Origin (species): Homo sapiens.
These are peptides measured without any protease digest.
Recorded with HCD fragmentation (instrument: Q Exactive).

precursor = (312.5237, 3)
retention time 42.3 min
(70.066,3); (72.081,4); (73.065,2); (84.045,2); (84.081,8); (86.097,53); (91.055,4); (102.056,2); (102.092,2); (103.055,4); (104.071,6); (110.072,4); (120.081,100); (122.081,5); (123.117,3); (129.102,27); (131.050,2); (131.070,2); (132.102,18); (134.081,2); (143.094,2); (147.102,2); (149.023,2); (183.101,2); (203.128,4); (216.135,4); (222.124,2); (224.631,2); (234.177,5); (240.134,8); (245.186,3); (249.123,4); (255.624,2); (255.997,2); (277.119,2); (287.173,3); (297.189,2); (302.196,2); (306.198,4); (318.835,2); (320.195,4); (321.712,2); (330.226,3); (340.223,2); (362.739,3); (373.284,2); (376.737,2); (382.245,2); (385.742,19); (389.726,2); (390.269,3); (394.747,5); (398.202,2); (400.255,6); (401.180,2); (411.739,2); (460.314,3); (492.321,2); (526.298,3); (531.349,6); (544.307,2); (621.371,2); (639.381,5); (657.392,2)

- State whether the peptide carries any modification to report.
  No reportable modification.

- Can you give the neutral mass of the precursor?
  934.549 Da, found by subtracting 1.00728 from the m/z and multiplying the difference by 3.

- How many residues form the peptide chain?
  Residues: 8.

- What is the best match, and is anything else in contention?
  FEKASKIL
Match probability: 99%
Other possibilities: nothing close

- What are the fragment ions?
  84.045 = Imm-E-H2O, 84.081 = Imm-K-NH3, 86.097 = Imm-L/I, 102.056 = Imm-E, 120.081 = Imm-F, 132.102 = y1, 216.135 = int. SK, 245.186 = y2, 249.123 = a2, 277.119 = b2, 287.173 = int. KAS, 321.712 = y6-NH3²⁺, 330.226 = y6²⁺, 373.284 = y3, 385.742 = y7-H2O²⁺, 394.747 = y7²⁺, 400.255 = int. ASKI, 460.314 = y4, 531.349 = y5

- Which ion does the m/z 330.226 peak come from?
  The peak at m/z 330.226 comes from y6²⁺, that is, the last 6 residues (KASKIL), charge 2+.

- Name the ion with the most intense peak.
  Ion Imm-F is the peak at m/z 120.081: the immonium ion of phenylalanine.

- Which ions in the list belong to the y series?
  y1, y2, y3, y4, y5, y6 and y7.